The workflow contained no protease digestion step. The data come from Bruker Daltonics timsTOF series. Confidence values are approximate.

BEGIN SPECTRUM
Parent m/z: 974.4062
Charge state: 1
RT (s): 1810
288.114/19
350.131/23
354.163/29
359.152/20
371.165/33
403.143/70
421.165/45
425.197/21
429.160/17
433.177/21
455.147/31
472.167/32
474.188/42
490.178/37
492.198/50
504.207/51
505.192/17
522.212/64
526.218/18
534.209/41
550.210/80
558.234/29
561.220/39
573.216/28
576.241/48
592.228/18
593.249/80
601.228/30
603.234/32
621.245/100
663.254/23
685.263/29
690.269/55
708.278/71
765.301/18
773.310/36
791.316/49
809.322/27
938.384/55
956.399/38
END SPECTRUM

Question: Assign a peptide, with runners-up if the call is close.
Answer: AESDFASTF
Assignment confidence: very high

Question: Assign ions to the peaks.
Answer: 288.114: b3, 350.131: int SDF, 354.163: y3, 403.143: b4, 421.165: int SDFA, 425.197: y4, 522.212: a5, 550.210: b5, 593.249: a6, 603.234: b6-H2O, 621.245: b6, 690.269: b7-H2O, 708.278: b7, 791.316: b8-H2O, 809.322: b8, 956.399: parent-H2O

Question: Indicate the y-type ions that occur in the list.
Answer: y3 and y4.

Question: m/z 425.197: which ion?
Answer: The peak at m/z 425.197 is assigned to y4, which represents the last 4 residues (ASTF), charge 1+.

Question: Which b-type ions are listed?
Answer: b3, b4, b5, b6, b7 and b8.